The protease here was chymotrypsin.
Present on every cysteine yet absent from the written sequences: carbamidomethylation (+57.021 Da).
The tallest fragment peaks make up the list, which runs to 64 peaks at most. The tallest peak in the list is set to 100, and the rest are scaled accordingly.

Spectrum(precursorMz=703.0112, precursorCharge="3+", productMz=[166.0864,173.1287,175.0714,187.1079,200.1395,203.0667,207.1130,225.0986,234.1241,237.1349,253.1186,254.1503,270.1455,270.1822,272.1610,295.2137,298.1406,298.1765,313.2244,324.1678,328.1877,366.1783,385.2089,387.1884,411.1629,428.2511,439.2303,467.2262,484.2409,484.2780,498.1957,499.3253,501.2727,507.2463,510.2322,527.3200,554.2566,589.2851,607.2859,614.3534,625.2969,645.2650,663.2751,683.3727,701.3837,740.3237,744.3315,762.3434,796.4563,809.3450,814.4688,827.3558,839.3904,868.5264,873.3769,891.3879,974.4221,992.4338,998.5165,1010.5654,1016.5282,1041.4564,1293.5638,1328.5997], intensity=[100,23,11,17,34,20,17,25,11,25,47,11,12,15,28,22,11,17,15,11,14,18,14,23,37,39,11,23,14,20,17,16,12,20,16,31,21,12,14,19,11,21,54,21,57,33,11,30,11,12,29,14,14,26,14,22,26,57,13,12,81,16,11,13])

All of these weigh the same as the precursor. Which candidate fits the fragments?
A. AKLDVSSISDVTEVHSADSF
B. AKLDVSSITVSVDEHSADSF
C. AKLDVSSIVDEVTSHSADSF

Candidate A. How many b and y ions match? 15 for A, 11 for B and 11 for C.

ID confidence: 0.99
Assigned peaks: y1 = 166.09, y2 = 253.12, y6 = 663.28, y7 = 762.34, y8 = 891.39, y9 = 992.43, y12 = 1293.56, b2 = 200.14, b3 = 313.22, b4 = 428.25, b5 = 527.32, b6 = 614.35, b7 = 701.38, b8 = 814.47, b10 = 1016.53, y6-H2O = 645.27, y7-H2O = 744.33, y8-H2O = 873.38, y9-H2O = 974.42, b3-H2O = 295.21, b7-H2O = 683.37, b8-H2O = 796.46, b10-H2O = 998.52, a5 = 499.33, int(SS) = 175.07, int(VS) = 187.11, int(SD) = 203.07, int(HS) = 225.10, int(VH) = 237.13, int(VHS) = 324.17, int(LDV) = 328.19, int(EVH) = 366.18, int(HSAD) = 411.16, int(TEVH) = 467.23